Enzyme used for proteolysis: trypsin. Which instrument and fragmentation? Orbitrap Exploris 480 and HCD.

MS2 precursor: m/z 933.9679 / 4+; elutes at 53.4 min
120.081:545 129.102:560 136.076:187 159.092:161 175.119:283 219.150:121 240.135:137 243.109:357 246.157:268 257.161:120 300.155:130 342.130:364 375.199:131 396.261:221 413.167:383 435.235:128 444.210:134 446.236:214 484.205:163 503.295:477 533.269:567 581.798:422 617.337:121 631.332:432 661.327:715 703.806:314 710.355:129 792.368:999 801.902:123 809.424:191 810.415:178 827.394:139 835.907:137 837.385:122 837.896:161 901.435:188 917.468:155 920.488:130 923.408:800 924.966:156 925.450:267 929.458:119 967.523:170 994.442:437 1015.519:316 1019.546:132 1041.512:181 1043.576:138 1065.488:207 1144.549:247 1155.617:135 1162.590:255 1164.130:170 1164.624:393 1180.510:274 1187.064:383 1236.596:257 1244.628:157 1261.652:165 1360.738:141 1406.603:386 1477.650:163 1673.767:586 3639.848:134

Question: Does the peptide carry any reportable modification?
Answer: The answer is no.

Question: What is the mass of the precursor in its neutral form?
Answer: Evaluating 4 × (m/z − 1.00728) gives 3731.842 Da.

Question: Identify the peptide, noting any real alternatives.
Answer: QNPIKYGDVFVVSGDLAQKPVAPEDAAMMQSAEAR
Certainty: secure

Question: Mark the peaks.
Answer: 120.081 [imm(F)], 136.076 [imm(Y)], 175.119 [y1], 243.109 [b2], 246.157 [y2], 257.161 [int. QK], 300.155 [int. DLA], 342.130 [int. PED], 375.199 [y3], 396.261 [int. KPVA], 413.167 [int. APED], 435.235 [b4-18], 446.236 [y4], 484.205 [int. PEDAA], 533.269 [y5], 581.798 [b10^2], 631.332 [b11^2], 661.327 [y6], 703.806 [y13^2], 792.368 [y7], 801.902 [b15-17^2], 810.415 [b15^2], 837.385 [y16^2], 901.435 [y17^2], 923.408 [y8], 929.458 [precursor-18^4], 994.442 [y9], 1015.519 [b9], 1065.488 [y10], 1155.617 [b22-17^2], 1162.590 [b10], 1164.130 [b22^2], 1164.624 [b22^2 M+1], 1180.510 [y11], 1187.064 [y23^2], 1236.596 [y24^2], 1244.628 [b11-17], 1261.652 [b11], 1360.738 [b12], 1406.603 [y13], 1477.650 [y14], 1673.767 [y16]

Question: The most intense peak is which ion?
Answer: The peak at m/z 792.368 is y7: the last 7 residues (MQSAEAR), charge 1+.